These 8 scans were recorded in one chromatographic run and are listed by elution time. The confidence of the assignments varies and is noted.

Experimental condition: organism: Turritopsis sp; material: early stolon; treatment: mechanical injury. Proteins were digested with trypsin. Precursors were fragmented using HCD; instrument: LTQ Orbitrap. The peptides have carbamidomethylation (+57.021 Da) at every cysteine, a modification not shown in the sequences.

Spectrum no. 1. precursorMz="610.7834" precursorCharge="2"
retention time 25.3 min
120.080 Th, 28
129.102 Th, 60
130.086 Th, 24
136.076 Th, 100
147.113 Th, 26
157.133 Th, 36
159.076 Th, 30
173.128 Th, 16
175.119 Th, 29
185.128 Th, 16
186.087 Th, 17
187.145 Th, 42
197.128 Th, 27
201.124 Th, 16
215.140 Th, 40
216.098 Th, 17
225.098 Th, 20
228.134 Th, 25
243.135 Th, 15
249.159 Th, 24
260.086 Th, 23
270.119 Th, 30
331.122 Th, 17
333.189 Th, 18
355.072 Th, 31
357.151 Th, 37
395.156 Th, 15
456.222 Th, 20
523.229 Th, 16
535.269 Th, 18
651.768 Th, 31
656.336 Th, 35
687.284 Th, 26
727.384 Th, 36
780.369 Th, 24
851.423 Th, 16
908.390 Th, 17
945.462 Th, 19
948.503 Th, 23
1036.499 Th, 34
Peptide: ASGDYATVVSHN
Match probability: 99%
Formula: C51H77N15O20
Explained intensity: 30%
Measured neutral mass: 1219.552 Da
Fragment ions: 270.119 (y(2)) | 357.151 (y(3)) | 456.222 (y(4)) | 656.336 (y(6)) | 159.076 (b(2)) | 216.098 (b(3)) | 331.122 (b(4)) | 523.229 (y(10)-17^2+) | 260.086 (SGD internal) | 136.076 (Imm-Y)

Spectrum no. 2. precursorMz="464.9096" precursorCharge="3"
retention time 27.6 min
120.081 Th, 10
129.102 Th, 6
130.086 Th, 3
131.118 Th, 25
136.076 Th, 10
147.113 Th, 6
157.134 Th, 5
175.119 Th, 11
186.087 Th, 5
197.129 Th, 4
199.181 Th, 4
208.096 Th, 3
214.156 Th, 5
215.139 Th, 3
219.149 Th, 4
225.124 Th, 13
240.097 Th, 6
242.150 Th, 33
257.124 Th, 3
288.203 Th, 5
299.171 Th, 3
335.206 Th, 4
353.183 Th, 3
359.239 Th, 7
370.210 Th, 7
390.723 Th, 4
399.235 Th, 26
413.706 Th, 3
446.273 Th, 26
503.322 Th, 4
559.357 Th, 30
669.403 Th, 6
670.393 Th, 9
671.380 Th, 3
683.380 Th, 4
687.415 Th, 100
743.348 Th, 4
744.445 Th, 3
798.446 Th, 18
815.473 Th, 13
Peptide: FSVDEAGQWLLK
Match probability: 90%
Formula: C65H97N15O19
Explained intensity: 46%
Measured neutral mass: 1391.707 Da
Fragment ions: 147.113 (y(1)) | 559.357 (y(4)) | 687.415 (y(5)) | 815.473 (y(7)) | 129.102 (y(1)-18) | 130.086 (y(1)-17) | 670.393 (y(5)-17) | 798.446 (y(7)-17) | 186.087 (GQ internal) | 257.124 (AGQ internal) | 120.081 (Imm-F)

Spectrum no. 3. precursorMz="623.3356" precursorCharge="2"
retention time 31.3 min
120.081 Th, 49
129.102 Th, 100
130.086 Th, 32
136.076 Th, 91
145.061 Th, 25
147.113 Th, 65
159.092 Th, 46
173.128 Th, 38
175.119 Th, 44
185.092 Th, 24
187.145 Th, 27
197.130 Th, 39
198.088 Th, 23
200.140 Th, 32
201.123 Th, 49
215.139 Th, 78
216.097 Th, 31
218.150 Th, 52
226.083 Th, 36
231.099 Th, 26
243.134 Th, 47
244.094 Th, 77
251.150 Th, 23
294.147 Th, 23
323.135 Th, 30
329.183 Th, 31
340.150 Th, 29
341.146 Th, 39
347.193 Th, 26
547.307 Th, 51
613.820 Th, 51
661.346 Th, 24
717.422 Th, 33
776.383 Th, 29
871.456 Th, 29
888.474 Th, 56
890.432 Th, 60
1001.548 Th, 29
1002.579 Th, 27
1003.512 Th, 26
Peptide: QDLGNGLTVEAK with an M+1 precursor
Match probability: 99%
Formula: C52H89N15O20
Explained intensity: 58%
Measured neutral mass: 1244.657 Da (M+1 peak)
Fragment ions: 147.113 (y(1)) | 218.150 (y(2)) | 347.193 (y(3)) | 547.307 (y(5)) | 717.422 (y(7)) | 888.474 (y(9)) | 1001.548 (y(10)) | 244.094 (b(2)) | 129.102 (y(1)-18) | 130.086 (y(1)-17) | 200.140 (y(2)-18) | 201.123 (y(2)-17) | 871.456 (y(9)-17) | 226.083 (b(2)-18) | 340.150 (b(3)-17) | 216.097 (a(2)) | 329.183 (a(3)) | 613.820 (parent-18^2+) | 187.145 (LT-28 internal) | 197.130 (LT-18 internal) | 215.139 (LT internal)

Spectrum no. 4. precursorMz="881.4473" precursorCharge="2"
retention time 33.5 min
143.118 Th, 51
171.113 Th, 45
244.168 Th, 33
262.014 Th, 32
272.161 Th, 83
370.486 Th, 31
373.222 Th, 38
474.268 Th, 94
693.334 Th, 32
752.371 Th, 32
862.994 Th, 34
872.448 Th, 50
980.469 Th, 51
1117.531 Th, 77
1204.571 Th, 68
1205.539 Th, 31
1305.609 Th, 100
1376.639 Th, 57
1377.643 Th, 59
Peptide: GITIATSHVEYDTPTR with an M+1 precursor
Match probability: 99%
Formula: C76H121N21O27
Explained intensity: 76%
Measured neutral mass: 1760.880 Da (M+1 peak)
Fragment ions: 373.222 (y(3)) | 474.268 (y(4)) | 980.469 (y(8)) | 1117.531 (y(9)) | 1204.571 (y(10)) | 1305.609 (y(11)) | 1376.639 (y(12)) | 171.113 (b(2)) | 272.161 (b(3)) | 143.118 (a(2)) | 244.168 (a(3)) | 1377.643 (y(12) M+1)

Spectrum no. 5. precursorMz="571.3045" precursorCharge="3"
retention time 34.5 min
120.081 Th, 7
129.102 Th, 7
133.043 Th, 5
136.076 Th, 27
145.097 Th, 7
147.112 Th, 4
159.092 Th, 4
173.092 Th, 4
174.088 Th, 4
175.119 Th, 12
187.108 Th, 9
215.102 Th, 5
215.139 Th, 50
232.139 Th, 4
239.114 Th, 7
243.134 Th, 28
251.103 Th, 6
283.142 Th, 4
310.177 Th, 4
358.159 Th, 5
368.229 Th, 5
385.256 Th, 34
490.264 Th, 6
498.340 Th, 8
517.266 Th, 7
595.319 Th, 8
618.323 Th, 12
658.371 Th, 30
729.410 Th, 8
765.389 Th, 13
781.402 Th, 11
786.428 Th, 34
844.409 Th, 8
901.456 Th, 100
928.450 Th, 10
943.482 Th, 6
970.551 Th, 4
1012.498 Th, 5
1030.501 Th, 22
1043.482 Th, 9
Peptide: no confident match
Measured neutral mass: 1710.892 Da

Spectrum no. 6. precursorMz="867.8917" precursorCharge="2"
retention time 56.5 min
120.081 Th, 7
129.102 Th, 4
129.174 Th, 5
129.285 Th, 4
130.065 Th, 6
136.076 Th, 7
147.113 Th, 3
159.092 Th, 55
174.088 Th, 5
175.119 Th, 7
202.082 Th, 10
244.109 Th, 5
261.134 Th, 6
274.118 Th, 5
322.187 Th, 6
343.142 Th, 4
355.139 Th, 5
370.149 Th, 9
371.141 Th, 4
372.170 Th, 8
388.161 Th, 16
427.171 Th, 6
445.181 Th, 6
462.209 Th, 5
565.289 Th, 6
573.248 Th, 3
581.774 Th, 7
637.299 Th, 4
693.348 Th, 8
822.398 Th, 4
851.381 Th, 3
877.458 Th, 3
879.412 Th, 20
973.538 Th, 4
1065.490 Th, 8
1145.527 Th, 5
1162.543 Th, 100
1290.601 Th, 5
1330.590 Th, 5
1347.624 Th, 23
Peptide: NSWGQPWGE[Methyl]NGWFR
Match probability: 50%
Measured neutral mass: 1733.769 Da
Fragment ions: 175.119 (y(1)) | 322.187 (y(2)) | 565.289 (y(4)) | 879.412 (y(7)) | 1065.490 (y(8)) | 1162.543 (y(9)) | 581.774 (y(9)^2+) | 1290.601 (y(10)) | 1347.624 (y(11)) | 202.082 (b(2)) | 388.161 (b(3)) | 445.181 (b(4)) | 1145.527 (y(9)-17) | 1330.590 (y(11)-17) | 370.149 (b(3)-18) | 427.171 (b(4)-18) | 174.088 (a(2)) | 244.109 (WG internal) | 274.118 (SW internal) | 372.170 (WGQ internal) | 120.081 (Imm-F) | 159.092 (Imm-W)

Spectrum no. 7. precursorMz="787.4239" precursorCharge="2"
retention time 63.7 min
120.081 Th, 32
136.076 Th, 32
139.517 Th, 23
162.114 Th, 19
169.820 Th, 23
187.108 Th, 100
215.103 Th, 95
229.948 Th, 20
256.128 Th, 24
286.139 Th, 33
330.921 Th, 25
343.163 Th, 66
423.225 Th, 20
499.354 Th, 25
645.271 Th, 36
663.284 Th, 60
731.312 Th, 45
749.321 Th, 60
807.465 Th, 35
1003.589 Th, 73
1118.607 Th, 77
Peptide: no confident match
Measured neutral mass: 1572.833 Da

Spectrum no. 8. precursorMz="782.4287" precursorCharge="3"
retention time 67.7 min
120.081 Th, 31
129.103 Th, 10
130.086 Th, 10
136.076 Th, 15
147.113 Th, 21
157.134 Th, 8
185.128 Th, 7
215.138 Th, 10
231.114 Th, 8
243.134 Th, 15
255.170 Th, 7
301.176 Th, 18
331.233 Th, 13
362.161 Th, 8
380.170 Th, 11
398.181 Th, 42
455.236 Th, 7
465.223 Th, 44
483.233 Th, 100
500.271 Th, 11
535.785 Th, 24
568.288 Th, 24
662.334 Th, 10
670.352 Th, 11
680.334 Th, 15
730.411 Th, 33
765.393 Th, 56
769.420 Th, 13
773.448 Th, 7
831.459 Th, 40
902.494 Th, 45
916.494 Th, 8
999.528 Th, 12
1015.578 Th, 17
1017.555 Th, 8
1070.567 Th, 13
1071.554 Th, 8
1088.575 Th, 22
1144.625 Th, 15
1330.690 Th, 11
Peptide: unidentified
Measured neutral mass: 2344.264 Da